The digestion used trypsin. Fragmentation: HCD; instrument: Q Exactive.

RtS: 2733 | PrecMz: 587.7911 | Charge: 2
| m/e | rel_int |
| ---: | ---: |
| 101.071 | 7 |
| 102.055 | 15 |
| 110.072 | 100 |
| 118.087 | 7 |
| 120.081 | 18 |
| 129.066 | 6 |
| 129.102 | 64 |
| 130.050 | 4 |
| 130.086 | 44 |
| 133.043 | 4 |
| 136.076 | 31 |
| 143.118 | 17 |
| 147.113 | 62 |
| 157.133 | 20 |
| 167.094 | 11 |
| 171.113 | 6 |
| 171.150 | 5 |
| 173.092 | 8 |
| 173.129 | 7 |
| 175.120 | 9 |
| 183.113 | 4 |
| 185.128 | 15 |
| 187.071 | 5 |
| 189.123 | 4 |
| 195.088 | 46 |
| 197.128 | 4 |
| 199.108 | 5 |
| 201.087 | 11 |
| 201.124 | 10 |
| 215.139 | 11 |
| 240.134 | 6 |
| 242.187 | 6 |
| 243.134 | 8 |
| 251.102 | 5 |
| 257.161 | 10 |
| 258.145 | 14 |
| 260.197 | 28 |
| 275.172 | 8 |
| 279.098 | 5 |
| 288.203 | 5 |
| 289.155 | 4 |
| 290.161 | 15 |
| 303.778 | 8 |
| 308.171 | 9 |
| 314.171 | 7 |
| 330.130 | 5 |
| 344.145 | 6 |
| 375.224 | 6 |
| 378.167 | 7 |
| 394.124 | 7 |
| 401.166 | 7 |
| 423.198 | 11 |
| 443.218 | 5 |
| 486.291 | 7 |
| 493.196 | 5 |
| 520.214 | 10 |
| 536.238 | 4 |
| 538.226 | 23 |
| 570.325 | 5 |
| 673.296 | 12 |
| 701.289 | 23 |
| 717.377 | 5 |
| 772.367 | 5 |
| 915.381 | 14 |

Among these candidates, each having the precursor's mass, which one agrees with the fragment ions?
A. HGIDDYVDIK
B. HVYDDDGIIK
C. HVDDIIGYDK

A, sequence HGIDDYVDIK. Looking at matched b and y ions, we get 9 for A, 3 for B and 1 for C.

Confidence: 99%
Marked peaks: Imm-H (110.072); y1-H2O (129.102); y1-NH3 (130.086); Imm-Y (136.076); internal-GI-CO (143.118); y1 (147.113); a2 (167.094); internal-GI (171.113); b2 (195.088); y2-H2O (242.187); internal-DY-CO (251.102); y2 (260.197); internal-DY (279.098); b3-H2O (290.161); b3 (308.171); internal-IDD (344.145); y3 (375.224); internal-DYV (378.167); internal-DDY (394.124); internal-GIDD (401.166); b4 (423.198); internal-DDYV (493.196); b5-H2O (520.214); b5 (538.226); a6 (673.296); b6 (701.289); b8 (915.381)